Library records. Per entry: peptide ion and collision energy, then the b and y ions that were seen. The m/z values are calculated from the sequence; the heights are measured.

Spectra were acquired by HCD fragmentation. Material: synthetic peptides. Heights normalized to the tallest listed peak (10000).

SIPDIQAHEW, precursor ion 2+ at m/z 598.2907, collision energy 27
(498.233, 10000) "y8^2"
(995.458, 2661) "y8"
(201.123, 1161) "b2"
(783.378, 598) "y6"
(898.405, 481) "y7"
(471.199, 320) "y3"
(670.294, 319) "y5"
(205.097, 306) "y1"
(542.236, 306) "y4"
(334.140, 98) "y2"
(298.176, 51) "b3"
(991.484, 42) "b9"
(526.287, 42) "b5"

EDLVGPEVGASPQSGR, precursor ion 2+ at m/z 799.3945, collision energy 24
(1141.560, 10000) "y12"
(759.374, 8354) "y8"
(358.161, 6826) "b3"
(1084.538, 4431) "y11"
(571.283, 4092) "y12^2"
(542.773, 3188) "y11^2"
(620.818, 2856) "y13^2"
(544.284, 2751) "y5"
(457.229, 2433) "b4"
(631.316, 2291) "y6"
(245.077, 1781) "b2"
(858.443, 1678) "y9"
(839.415, 1304) "b8"
(514.251, 1263) "b5"
(702.353, 1076) "y7"
(677.360, 967) "y14^2"
(1240.628, 828) "y13"
(740.346, 634) "b7"
(319.172, 476) "y3"
(1054.505, 370) "b11"
(967.473, 305) "b10"
(987.485, 291) "y10"
(232.140, 279) "y2"
(896.436, 173) "b9"
(611.304, 135) "b6"
(175.119, 123) "y1"
(447.231, 83) "y4"
(734.873, 44) "y15^2"
(1279.616, 43) "b13"
(1353.712, 39) "y14"
(1366.649, 33) "b14"
(429.725, 22) "y9^2"
(1423.670, 12) "b15"
(1151.558, 12) "b12"
(494.246, 10) "y10^2"

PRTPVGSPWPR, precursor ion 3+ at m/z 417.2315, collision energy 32
(555.304, 10000) "y4"
(272.172, 6211) "y2"
(278.156, 4751) "y4^2"
(699.357, 4670) "y6"
(608.352, 4460) "b6"
(458.251, 4026) "y3"
(175.119, 2428) "y1"
(355.209, 2321) "b3"
(551.330, 1819) "b5"
(695.383, 1685) "b7"
(254.161, 1388) "b2"
(642.336, 724) "y5"
(226.634, 610) "b4^2"
(276.169, 458) "b5^2"
(304.679, 427) "b6^2"
(348.195, 423) "b7^2"
(178.108, 286) "b3^2"
(321.672, 216) "y5^2"
(798.426, 155) "y7"
(452.262, 142) "b4"
(576.817, 137) "y10^2"
(136.589, 70) "y2^2"
(396.722, 66) "b8^2"
(229.629, 62) "y3^2"
(350.182, 35) "y6^2"